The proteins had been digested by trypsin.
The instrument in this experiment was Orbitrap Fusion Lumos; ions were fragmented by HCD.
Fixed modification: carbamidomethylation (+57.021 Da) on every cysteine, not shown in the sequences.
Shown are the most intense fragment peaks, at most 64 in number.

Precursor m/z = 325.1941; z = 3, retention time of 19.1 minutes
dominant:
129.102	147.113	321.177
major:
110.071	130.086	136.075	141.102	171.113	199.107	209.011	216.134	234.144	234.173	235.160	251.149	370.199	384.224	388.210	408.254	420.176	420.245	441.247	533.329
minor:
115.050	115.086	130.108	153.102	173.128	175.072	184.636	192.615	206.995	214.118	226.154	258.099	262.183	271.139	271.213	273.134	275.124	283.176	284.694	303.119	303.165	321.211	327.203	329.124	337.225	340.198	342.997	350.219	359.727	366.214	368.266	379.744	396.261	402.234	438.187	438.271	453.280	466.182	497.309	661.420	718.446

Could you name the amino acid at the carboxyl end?
That is lysine (K).

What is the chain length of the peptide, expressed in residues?
The peptide is 8 residues long.

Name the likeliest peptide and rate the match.
TPK[+114.0429]IVSSK (high)

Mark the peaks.
147.113 = y1; 234.144 = y2; 321.177 = y3; 420.245 = y4; 533.329 = y5; 199.107 = b2; 441.247 = b3; 327.203 = b5++; 129.102 = y1-H2O; 130.086 = y1-NH3; 216.134 = y2-H2O; 303.165 = y3-H2O; 402.234 = y4-H2O; 171.113 = a2; 453.280 = int(PK[+114.0429]I)

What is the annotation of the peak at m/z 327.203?
The peak at m/z 327.203 comes from b5++, that is, the first 5 residues (TPKIV), charge 2+.

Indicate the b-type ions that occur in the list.
b2, b3 and b5.

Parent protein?
L-lactate dehydrogenase A chain (Ldha, P06151), residues 74 to 81.

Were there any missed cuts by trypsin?
None present.